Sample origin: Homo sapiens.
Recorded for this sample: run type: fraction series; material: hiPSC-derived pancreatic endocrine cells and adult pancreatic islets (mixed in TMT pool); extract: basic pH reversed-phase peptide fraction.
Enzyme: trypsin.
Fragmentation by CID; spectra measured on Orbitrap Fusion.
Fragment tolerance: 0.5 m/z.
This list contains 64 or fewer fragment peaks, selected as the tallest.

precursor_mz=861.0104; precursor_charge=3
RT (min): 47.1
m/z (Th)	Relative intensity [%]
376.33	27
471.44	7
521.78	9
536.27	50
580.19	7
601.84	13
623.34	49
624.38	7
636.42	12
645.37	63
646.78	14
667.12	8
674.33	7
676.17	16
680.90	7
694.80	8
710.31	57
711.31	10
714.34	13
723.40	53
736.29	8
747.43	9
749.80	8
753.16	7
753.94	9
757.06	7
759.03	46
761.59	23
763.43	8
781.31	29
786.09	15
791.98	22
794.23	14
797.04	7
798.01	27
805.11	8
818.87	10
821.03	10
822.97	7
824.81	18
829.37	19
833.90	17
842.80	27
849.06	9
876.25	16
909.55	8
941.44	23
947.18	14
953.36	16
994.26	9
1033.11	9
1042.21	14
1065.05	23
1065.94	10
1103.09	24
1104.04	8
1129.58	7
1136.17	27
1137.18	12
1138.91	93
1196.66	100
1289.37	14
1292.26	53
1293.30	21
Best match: (ac)-M(ox)DPNC(cam)SC(cam)AAAGVSC(cam)TC(cam)ASSC(cam)K(tmt) (0.99)
Molecular formula: C94[13C]4H162N29[15N]O39S6
Backbone bonds with an ion: 16 of 20
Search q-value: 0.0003
From protein: Metallothionein-1G (MT1G, P13640)
Species: Homo sapiens
Neutral mass: 2580.009 Da
Order not fixed by the main ion series: P3-C5, S6-A8
Ion assignments: 376.33: y1, 536.27: y2, 623.34: y3, 710.31: y4, 781.31: y5, 941.44: y6, 471.44: y6^2, 521.78: y7^2, 601.84: y8^2, 1289.37: y9, 645.37: y9^2, 694.80: y10^2, 723.40: y11^2, 759.03: y12^2, 794.23: y13^2, 953.36: y16^2, 1138.91: y19^2, 1196.66: y20^2, 676.17: b5, 994.26: b8, 646.78: b12^2, 749.80: y12-H2O^2, 821.03: b15^2 or y14-H2O^2, 624.38: y3 iso1, 711.31: y4 iso1